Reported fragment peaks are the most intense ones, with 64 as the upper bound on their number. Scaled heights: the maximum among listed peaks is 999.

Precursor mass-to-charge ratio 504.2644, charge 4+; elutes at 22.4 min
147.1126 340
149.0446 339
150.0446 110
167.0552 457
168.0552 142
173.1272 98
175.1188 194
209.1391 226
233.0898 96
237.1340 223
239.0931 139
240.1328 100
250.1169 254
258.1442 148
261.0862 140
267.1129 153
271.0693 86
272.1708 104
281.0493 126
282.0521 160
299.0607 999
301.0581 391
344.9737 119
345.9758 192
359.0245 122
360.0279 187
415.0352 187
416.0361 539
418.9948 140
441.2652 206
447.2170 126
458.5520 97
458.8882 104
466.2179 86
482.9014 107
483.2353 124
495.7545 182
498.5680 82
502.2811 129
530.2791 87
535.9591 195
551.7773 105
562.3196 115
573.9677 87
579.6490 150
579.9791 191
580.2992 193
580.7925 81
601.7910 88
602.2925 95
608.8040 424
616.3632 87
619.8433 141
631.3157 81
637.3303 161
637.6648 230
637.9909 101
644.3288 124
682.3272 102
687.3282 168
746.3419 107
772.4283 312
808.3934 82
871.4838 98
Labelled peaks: 147.11 = y1, 616.36 = y5, 441.27 = y7²⁺, 562.32 = y9²⁺, 619.84 = y10²⁺, 579.65 = y14³⁺, 258.14 = y2-NH3, 261.09 = b2-NH3, 250.12 = a2, 579.98 = y14³⁺ 13C
Best match: NYNQQKDIEHKELVQK (highly likely)
Modified residues: none | Monoisotopic mass: 2013.0280 Da | Precursor error: +0.3 ppm | Share of listed intensity explained: 16% | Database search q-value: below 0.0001

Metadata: Sample source (organism): Homo sapiens. Conditions of this sample: strain: HEK293; material: cell lysate; extract: GFP-Trap affinity pull-down. For digestion, trypsin was used. Tandem mass spectra were obtained on Q Exactive HF-X by means of HCD fragmentation.